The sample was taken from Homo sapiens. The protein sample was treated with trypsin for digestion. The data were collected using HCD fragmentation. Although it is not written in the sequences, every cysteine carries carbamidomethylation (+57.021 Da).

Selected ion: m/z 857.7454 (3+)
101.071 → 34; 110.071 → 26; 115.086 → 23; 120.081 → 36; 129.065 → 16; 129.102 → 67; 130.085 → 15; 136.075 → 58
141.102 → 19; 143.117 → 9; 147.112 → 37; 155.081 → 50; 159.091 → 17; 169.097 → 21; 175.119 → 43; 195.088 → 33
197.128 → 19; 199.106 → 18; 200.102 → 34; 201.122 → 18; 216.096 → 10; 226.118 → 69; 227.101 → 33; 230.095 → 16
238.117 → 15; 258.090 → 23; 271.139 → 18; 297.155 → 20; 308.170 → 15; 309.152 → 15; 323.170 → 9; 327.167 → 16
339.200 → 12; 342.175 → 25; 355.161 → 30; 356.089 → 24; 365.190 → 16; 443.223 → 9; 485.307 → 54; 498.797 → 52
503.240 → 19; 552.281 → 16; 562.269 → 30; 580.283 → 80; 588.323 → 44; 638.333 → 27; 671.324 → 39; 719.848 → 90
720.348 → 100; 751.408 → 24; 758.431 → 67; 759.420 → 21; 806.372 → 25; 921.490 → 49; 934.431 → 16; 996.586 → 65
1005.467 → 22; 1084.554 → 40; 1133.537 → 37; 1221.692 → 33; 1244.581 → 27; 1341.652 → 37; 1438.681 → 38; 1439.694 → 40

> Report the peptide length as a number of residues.
23 residues long.

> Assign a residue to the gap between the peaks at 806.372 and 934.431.
The separation is 128.059, consistent with glutamine (Q) at residue mass 128.059.

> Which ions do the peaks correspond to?
175.119 -> y1 +R, 588.323 -> y5, 758.431 -> y7 +GI, 921.490 -> y8 +Y, 1084.554 -> y9 +Y, 1244.581 -> y10 +C, 1341.652 -> y11 +P, 671.324 -> y11 2+, 1438.681 -> y12 +P, 719.848 -> y12 2+, 195.088 -> b2 +GH, 308.170 -> b3 +L, 365.190 -> b4 +G, 580.283 -> b6 +SQ, 806.372 -> b8 +PE, 934.431 -> b9 +Q, 1005.467 -> b10 +A, 503.240 -> b10 2+, 1133.537 -> b11 +Q, 562.269 -> b6-H2O, 199.106 -> internal PE-CO, 200.102 -> internal QA, 216.096 -> internal SQ, 226.118 -> internal QP, 227.101 -> internal PE, 230.095 -> internal PC-CO, 258.090 -> internal PC, 297.155 -> internal AQP, 323.170 -> internal QPP, 355.161 -> internal QPE, 101.071 -> imm. Q, 110.071 -> imm. H, 136.075 -> imm. Y, 159.091 -> imm. W, 720.348 -> y12 2+ isotope, 1439.694 -> y12 isotope

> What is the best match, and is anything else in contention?
GHLGSQPEQAQPPCYYGIGGLWR (near certain, 99%)

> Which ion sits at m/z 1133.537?
The peak at m/z 1133.537 belongs to b11, i.e. the first 11 residues (GHLGSQPEQAQ), charge 1+.